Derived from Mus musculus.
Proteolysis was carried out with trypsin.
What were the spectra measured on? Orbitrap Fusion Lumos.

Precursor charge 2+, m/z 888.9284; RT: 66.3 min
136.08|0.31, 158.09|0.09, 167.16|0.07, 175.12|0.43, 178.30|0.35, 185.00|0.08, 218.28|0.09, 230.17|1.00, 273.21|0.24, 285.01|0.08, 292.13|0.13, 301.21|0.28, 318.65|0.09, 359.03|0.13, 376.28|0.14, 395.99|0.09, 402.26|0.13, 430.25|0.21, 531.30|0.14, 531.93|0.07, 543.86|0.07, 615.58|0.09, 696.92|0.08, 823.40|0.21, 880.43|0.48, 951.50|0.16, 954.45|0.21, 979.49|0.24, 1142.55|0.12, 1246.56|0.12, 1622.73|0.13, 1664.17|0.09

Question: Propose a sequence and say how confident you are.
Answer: {"[TMT6plex]-AETYEGVYQC[Carbamidomethyl]TAR": 0.99}

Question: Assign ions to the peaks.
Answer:
230.17: whole tag
880.43: b6
175.12: y1
136.08: imm Y
301.21: b1
979.49: b7
273.21: a1
954.45: y8
823.40: b5
430.25: b2
951.50: a7
531.30: b3
402.26: a2
292.13: YQ internal
1246.56: y10
1142.55: b8
158.09: y1-17

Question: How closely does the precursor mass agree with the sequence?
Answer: Error +4.0 ppm vs. calculated m/z 888.9248.

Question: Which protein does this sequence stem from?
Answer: Neuronal cell adhesion molecule (Nrcam, Q810U4), residues 108 to 120.

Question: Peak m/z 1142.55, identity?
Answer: The ion at m/z 1142.55 is b8, corresponding to the first 8 residues (AETYEGVY), charge 1+.

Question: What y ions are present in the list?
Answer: y1, y8 and y10.